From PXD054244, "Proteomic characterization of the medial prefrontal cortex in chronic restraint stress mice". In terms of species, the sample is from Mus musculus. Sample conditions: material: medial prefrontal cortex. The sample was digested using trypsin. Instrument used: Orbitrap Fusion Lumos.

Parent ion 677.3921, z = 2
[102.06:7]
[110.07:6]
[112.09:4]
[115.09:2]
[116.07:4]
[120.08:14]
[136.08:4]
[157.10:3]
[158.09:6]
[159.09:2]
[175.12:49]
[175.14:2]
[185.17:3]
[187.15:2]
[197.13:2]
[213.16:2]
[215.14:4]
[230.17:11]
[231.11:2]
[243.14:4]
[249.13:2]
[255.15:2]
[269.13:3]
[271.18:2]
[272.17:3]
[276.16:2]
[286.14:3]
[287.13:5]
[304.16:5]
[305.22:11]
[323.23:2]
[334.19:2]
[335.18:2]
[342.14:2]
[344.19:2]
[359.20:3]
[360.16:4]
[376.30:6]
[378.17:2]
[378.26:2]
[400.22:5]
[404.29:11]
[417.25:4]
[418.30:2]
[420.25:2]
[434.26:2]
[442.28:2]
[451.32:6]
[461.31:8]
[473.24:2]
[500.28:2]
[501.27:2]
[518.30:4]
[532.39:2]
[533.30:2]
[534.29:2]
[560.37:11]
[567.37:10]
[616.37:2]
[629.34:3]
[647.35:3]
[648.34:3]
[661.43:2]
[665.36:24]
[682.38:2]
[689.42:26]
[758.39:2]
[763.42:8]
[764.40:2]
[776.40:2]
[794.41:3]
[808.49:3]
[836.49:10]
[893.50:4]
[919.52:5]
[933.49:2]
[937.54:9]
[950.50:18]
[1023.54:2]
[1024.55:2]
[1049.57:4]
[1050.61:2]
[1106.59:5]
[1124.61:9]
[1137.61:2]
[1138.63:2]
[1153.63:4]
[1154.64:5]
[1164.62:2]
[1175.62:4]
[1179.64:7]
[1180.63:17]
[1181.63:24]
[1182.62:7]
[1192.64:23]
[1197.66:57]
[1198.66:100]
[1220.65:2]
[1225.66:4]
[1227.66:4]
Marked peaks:
175.12	y1 +R
304.16	y2 +E
417.25	y3 +L
518.30	y4 +T
665.36	y5 +F
794.41	y6 +E
950.50	y8 +GV
404.29	b1 +[TMTpro]-V
461.31	b2 +G
560.37	b3 +V
689.42	b4 +E
836.49	b5 +F
937.54	b6 +T
1050.61	b7 +L
158.09	y1-NH3
287.13	y2-NH3
400.22	y3-NH3
500.28	y4-H2O
501.27	y4-NH3
647.35	y5-H2O
648.34	y5-NH3
776.40	y6-H2O
919.52	b6-H2O
532.39	a3
661.43	a4
808.49	a5
286.14	internal GVE
360.16	internal EFT-H2O
378.17	internal EFT
102.06	imm E
112.09	imm R-NH3
120.08	imm F
305.22	cleaved tag
Match: [TMTpro]-VGVEFTLER (99%)
Chemical formula: C55[13C]7H101N13[15N]2O18; Calculated monoisotopic mass: 1352.7625 Da; Intensity explained: 38%; Cleavages seen: 8 of 8; From protein: Eukaryotic translation initiation factor 4 gamma 3 (Eif4g3, Q80XI3); Protein positions: 1255-1263